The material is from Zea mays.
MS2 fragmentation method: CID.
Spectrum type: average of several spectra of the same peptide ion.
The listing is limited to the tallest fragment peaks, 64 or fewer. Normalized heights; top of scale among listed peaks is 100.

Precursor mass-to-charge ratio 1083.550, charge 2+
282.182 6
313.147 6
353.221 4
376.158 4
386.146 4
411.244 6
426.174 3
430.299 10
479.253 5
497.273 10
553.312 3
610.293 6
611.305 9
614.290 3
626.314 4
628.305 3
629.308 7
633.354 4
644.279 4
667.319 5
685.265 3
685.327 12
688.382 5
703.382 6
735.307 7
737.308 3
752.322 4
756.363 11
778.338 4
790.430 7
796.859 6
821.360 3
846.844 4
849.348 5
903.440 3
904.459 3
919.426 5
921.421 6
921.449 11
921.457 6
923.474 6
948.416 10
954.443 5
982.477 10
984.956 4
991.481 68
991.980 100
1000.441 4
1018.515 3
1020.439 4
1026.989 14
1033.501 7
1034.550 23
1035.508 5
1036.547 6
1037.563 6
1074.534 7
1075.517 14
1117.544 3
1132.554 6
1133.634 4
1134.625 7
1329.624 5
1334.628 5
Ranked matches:
1. IAPAGSMGAYNVLMSASDGLLK: 99%
Elemental formula: C94H156N24O30S2; Monoisotopic mass: 2165.0861 Da; Residues whose order the peaks leave open: G5-S6, A16-D18, G19-K22
Fragment assignments:
282.182 6 b3
313.147 6 internal-PAGS
353.221 4 b4
376.158 4 unknown
386.146 4 unknown
411.244 6 unknown
426.174 3 unknown
430.299 10 y4
479.253 5 b6-H2O
497.273 10 b6
553.312 3 unknown
610.293 6 b7-H2O
611.305 9 unknown
614.290 3 unknown
626.314 4 unknown
628.305 3 b7
629.308 7 unknown
633.354 4 unknown
644.279 4 unknown
667.319 5 b8-H2O
685.265 3 unknown
685.327 12 b8
688.382 5 unknown
703.382 6 y7
735.307 7 unknown
737.308 3 unknown
752.322 4 unknown
756.363 11 b9
778.338 4 unknown
790.430 7 y8
796.859 6 unknown
821.360 3 unknown
846.844 4 unknown
849.348 5 unknown
903.440 3 y9-H2O
904.459 3 y9-NH3
919.426 5 b10
921.421 6 unknown
921.449 11 unknown
921.457 6 y9
923.474 6 unknown
948.416 10 unknown
954.443 5 unknown
982.477 10 y20-H2O++
984.956 4 unknown
991.481 68 y20++
991.980 100 y20++ 13C
1000.441 4 unknown
1018.515 3 y21-NH3++
1020.439 4 unknown
1026.989 14 y21++
1033.501 7 b11
1034.550 23 y10
1035.508 5 unknown
1036.547 6 unknown
1037.563 6 unknown
1074.534 7 p-H2O++
1075.517 14 unknown
1117.544 3 unknown
1132.554 6 b12
1133.634 4 y11
1134.625 7 unknown
1329.624 5 unknown
1334.628 5 unknown